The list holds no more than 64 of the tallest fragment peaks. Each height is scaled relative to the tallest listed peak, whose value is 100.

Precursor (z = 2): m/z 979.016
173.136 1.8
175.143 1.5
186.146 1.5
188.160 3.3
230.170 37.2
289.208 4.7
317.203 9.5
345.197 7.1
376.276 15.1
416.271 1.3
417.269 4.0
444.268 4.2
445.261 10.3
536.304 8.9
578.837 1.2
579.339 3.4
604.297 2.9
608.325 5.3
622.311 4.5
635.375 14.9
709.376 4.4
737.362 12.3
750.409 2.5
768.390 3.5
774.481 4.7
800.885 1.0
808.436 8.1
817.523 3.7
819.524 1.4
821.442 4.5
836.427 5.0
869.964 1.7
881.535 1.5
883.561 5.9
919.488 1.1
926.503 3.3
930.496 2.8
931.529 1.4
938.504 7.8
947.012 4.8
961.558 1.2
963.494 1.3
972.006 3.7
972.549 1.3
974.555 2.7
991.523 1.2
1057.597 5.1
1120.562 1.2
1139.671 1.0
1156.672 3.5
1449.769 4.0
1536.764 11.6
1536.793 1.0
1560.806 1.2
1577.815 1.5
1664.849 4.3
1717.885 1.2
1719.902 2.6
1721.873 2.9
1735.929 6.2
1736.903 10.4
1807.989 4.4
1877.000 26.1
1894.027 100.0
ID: [TMT6plex]-SQYEVM[Oxidation]AEQNRK[TMT6plex] (99%)
Molecular formula: C77[13C]8H139N21[15N]2O27S
Theoretical neutral mass: 1956.0141 Da
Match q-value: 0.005
Protein match: Keratin, type I cytoskeletal 19 (KRT19, P08727)
Location: 254-265
Observed mass: 1956.017 Da
Order not fixed by the main ion series: A7-E8, Q9-R11
Identified fragments: 376.276 y1 | 774.481 y4 | 974.555 y6 | 317.203 b1 | 445.261 b2 | 608.325 b3 | 737.362 b4 | 836.427 b5 | 1057.597 y7-CH4SO | 1156.672 y8-CH4SO | 289.208 a1 | 417.269 a2 | 709.376 a4 | 808.436 a5 | 947.012 precursor-CH4SO^2+ | 230.170 tag ion

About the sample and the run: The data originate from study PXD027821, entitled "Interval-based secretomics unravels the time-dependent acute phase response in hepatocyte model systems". Organism: Homo sapiens. Sample details: material: secretome (cell culture supernatant). The peptides come from proteins digested with trypsin. Spectrometer: Q Exactive.